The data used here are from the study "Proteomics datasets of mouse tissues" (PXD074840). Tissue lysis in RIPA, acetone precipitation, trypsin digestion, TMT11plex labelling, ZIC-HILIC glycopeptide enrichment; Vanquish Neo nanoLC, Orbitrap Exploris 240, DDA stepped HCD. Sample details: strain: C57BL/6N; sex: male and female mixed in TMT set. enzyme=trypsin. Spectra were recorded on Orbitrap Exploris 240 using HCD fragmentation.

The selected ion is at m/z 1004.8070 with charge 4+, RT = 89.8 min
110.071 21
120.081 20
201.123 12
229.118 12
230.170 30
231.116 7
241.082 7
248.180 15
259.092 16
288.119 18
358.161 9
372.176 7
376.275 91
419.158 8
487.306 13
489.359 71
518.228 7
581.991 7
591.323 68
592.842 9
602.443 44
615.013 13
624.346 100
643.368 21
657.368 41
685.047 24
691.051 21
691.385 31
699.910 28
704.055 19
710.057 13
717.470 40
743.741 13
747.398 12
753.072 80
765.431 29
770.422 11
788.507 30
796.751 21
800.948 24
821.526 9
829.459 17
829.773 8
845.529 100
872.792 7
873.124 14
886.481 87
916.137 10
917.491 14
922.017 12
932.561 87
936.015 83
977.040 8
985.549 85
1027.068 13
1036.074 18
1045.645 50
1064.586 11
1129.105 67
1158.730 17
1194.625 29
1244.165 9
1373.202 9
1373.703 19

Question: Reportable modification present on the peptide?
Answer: Yes, the following: a TMT 6/10/11-plex tag on the N-terminus, a TMT 6/10/11-plex tag on K2 and a TMT 6/10/11-plex tag on K31.

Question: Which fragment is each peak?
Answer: 110.071 H immonium | 120.081 F immonium | 201.123 int VT | 229.118 int VE | 230.170 intact tag | 231.116 int MV | 241.082 int EE-H2O | 259.092 int EE | 288.119 int TGE | 358.161 int VEE | 372.176 int EEL | 376.275 y1 | 419.158 int TGEM | 489.359 y2 | 591.323 b12+++ | 592.842 b6++ | 602.443 y3 | 624.346 b13+++ | 643.368 b7++ | 657.368 b14+++ | 691.051 b15+++ | 691.385 b15+++ M+1 | 699.910 b8++ | 710.057 b16+++ | 717.470 y4 | 753.072 b17+++ | 765.431 b9++ | 788.507 y5 | 796.751 b18+++ | 800.948 b10++ | 821.526 b3 | 829.459 b11++ | 829.773 b19+++ | 845.529 y6 | 872.792 b20+++ | 873.124 b20+++ M+1 | 886.481 b12++ | 932.561 y7 | 936.015 b13++ | 977.040 b14-NH3++ | 985.549 b14++ | 1027.068 b15-H2O++ | 1036.074 b15++ | 1045.645 y8 | 1064.586 b16++ | 1129.105 b17++ | 1158.730 y9 | 1194.625 b18++ | 1244.165 b19++ | 1373.202 b21++ | 1373.703 b21++ M+1

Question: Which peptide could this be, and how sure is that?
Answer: {"[TMT6plex]-SK[TMT6plex]FPEHTIMAGNVVTGEMVEELILSGADIIK[TMT6plex]": 0.99}

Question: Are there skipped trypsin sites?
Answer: 1 found, after K2.

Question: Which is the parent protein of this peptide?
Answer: GMP reductase 1 (Gmpr, Q9DCZ1), residues 147 to 177.

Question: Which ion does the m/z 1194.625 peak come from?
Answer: That's b18++ at m/z 1194.625, in other words the first 18 residues (SKFPEHTIMAGNVVTGEM), charge 2+.

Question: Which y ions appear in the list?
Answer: y1, y2, y3, y4, y5, y6, y7, y8 and y9.